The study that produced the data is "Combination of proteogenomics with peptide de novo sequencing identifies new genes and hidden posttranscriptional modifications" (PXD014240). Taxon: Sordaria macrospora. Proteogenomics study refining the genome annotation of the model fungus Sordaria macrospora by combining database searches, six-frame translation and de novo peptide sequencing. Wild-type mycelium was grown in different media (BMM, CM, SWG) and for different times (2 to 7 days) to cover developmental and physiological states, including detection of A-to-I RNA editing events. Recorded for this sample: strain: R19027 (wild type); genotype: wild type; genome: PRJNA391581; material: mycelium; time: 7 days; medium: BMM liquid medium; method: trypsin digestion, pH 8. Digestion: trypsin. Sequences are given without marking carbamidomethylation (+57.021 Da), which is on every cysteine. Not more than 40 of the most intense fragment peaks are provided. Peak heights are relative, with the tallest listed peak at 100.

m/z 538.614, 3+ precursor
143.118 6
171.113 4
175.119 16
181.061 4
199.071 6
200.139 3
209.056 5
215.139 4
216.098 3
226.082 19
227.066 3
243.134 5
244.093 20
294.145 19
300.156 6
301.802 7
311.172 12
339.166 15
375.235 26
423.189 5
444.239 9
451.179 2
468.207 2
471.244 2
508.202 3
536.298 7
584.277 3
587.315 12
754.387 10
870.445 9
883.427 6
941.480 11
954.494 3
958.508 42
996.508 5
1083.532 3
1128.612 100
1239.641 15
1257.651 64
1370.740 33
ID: ENLEGIAGSRPDSIR (very strong)
PTMs: none
Chemical formula: C66H112N22O25
Calculated monoisotopic mass: 1612.8169 Da
Backbone bonds with an ion: 9 of 14
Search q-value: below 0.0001
Source protein: White collar 2 protein (SMACR_00185, A0A8S9A0X4)
Position in protein: 376-390
Species: Sordaria macrospora
Precursor neutral mass: 1612.820 Da
Order not shown by the fragments: E1-N2, G8-R10, P11-D12, S13-I14
Interpreted peaks: int. GI-CO (143.118), int. GI (171.113), y(1) (175.119), int. LE-CO (215.139), a(2) (216.098), b(2)-H2O (226.082), b(2)-NH3 (227.066), int. LE (243.134), b(2) (244.093), int. LEG (300.156), b(3)-H2O (339.166), y(3) (375.235), y(8)^2+ (444.239), b(4)-H2O (468.207), y(9)-NH3^2+ (471.244), y(10)^2+ (536.298), y(5) (587.315), y(8)-NH3 (870.445), y(9)-NH3 (941.480), y(9) (958.508), y(11) (1128.612), y(12)-H2O (1239.641), y(12) (1257.651), y(13) (1370.740)